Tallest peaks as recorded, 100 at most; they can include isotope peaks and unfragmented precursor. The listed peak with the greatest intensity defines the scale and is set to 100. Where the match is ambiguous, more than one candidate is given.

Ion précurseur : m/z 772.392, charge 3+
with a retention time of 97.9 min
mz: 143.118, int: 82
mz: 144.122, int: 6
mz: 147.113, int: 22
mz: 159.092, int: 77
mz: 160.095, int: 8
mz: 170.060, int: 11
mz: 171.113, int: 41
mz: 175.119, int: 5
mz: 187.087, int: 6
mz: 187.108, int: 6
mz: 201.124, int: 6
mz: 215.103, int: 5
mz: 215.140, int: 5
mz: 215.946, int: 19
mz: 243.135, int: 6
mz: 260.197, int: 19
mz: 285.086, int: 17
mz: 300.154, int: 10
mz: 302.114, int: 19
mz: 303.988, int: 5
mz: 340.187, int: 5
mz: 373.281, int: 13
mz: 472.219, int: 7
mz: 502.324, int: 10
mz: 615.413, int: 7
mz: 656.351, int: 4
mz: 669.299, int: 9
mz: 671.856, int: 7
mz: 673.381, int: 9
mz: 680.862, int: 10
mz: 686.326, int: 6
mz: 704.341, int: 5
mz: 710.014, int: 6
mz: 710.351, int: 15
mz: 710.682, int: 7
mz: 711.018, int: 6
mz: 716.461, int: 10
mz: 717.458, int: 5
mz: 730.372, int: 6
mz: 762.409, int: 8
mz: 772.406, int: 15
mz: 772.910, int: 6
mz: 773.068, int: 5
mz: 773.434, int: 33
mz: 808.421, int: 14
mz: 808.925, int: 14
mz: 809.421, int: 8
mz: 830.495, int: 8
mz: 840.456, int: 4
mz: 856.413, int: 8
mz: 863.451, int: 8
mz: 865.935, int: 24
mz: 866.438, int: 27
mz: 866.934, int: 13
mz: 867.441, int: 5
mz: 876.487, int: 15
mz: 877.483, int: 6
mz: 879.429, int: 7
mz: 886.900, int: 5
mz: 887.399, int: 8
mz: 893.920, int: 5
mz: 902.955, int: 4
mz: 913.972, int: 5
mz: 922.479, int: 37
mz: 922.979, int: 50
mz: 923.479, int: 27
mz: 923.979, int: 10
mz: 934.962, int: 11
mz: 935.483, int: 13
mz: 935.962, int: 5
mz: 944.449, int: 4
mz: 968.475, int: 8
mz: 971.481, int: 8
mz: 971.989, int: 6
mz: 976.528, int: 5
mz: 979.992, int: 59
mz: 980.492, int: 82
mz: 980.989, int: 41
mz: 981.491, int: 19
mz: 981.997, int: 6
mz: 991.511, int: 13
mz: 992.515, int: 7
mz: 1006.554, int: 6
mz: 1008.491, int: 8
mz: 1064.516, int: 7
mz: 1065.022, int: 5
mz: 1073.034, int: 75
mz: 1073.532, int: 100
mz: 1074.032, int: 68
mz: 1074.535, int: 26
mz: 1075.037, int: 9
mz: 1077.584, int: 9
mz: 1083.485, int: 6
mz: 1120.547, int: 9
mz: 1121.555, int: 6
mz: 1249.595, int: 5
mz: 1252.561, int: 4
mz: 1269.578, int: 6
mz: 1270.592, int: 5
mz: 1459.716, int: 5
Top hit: AVWDLDRPLEEDC(cam)TLELLK
Probability correct: 99%
Modified residues: carbamidomethylation on C13; Chemical formula: C102H163N25O34S; Explained intensity: 74%; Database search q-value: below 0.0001; Protein match: Threonine--tRNA ligase 1, cytoplasmic (TARS1, Q3ZBV8); Protein positions: 125-143; Neutral mass: 2314.154 Da; Stretches of unproven order: A1-V2, P8-L9
Marked peaks: 143.118 (a2), 144.122 (a2 13C), 147.113 (y1), 159.092 (imm(W)), 160.095 (imm(W) 13C), 171.113 (b2), 215.140 (int TL), 243.135 (int LE), 260.197 (y2), 302.114 (int WD), 340.187 (int PLE), 373.281 (y3), 472.219 (b4), 502.324 (y4), 615.413 (y5), 716.461 (y6), 717.458 (y6 13C), 730.372 (y12++), 808.421 (y13++), 808.925 (y13++ 13C), 809.421 (y13++ 13C2), 865.935 (y14++), 866.438 (y14++ 13C), 866.934 (y14++ 13C2), 867.441 (y14++ 13C3), 876.487 (y7), 877.483 (y7 13C), 913.972 (y15-NH3++), 922.479 (y15++), 922.979 (y15++ 13C), 923.479 (y15++ 13C2), 923.979 (y15++ 13C3), 971.481 (y16-NH3++), 971.989 (y16-NH3++ 13C), 979.992 (y16++), 980.492 (y16++ 13C), 980.989 (y16++ 13C2), 981.491 (y16++ 13C3), 991.511 (y8), 992.515 (y8 13C), 1064.516 (y17-NH3++), 1065.022 (y17-NH3++ 13C), 1073.034 (y17++), 1073.532 (y17++ 13C), 1074.032 (y17++ 13C2), 1074.535 (y17++ 13C3), 1120.547 (y9), 1121.555 (y9 13C), 1249.595 (y10)

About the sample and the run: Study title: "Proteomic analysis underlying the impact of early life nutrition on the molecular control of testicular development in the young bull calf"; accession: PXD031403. The sample derives from Bos taurus. The sample: material: testes parenchyma. Proteins were proteolysed with trypsin. The instrument in this experiment was Q Exactive; ions were fragmented by HCD.